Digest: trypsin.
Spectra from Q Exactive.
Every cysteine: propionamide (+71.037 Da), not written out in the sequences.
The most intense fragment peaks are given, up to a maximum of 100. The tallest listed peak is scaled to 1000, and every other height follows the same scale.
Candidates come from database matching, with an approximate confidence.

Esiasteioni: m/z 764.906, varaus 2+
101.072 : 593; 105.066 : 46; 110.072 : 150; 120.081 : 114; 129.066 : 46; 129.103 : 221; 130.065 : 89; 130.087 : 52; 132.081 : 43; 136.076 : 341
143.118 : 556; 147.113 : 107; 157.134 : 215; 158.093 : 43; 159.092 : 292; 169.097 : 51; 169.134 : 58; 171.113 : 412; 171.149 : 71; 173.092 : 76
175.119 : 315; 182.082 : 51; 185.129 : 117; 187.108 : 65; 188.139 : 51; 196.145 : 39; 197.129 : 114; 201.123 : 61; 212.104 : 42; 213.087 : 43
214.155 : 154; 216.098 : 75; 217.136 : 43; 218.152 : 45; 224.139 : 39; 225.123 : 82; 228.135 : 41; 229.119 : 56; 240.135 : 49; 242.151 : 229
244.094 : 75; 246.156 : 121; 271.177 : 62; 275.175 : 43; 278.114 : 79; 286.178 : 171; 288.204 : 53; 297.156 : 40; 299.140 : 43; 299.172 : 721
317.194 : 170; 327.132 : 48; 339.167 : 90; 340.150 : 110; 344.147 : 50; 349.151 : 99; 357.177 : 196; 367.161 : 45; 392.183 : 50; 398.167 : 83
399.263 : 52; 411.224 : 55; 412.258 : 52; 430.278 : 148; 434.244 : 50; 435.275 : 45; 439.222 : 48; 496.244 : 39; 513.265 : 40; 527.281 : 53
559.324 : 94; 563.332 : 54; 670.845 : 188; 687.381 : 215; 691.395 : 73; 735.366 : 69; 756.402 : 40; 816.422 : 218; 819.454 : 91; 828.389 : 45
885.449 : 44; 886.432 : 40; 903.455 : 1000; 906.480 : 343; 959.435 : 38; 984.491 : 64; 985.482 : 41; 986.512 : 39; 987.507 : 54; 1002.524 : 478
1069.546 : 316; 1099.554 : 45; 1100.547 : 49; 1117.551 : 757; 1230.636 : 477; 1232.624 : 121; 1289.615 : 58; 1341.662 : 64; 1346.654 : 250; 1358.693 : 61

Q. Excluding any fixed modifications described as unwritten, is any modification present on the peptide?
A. None.

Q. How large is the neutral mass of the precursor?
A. Subtract 1.00728 from the m/z and multiply the result by 2: 1527.797 Da.

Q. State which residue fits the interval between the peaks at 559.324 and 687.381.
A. A residue mass of 128.059, that of glutamine (Q), matches the observed gap of 128.057.

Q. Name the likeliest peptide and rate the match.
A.
  GIQLDVSEQELAAR - high, 99%

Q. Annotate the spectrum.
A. 101.072 [immonium Q], 143.118 [a2], 157.134 [internal-LA-CO], 158.093 [y1-NH3], 169.097 [internal-VS-H2O], 171.113 [b2], 175.119 [y1], 185.129 [internal-LA], 187.108 [internal-VS], 201.123 [internal-LD-CO], 214.155 [internal-IQ-CO], 229.119 [internal-LD], 242.151 [internal-IQ], 246.156 [y2], 271.177 [a3], 299.172 [b3], 317.194 [y3], 357.177 [internal-QLD], 412.258 [b4], 430.278 [y4], 527.281 [b5], 559.324 [y5], 670.845 [y12-H2O++], 687.381 [y6], 816.422 [y7], 885.449 [y8-H2O], 886.432 [y8-NH3], 903.455 [y8], 1002.524 [y9], 1117.551 [y10], 1230.636 [y11], 1341.662 [y12-NH3], 1358.693 [y12]

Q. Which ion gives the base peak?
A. Identity of m/z 903.455: y8 - the last 8 residues (SEQELAAR), charge 1+.

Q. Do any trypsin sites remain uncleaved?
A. The peptide contains none.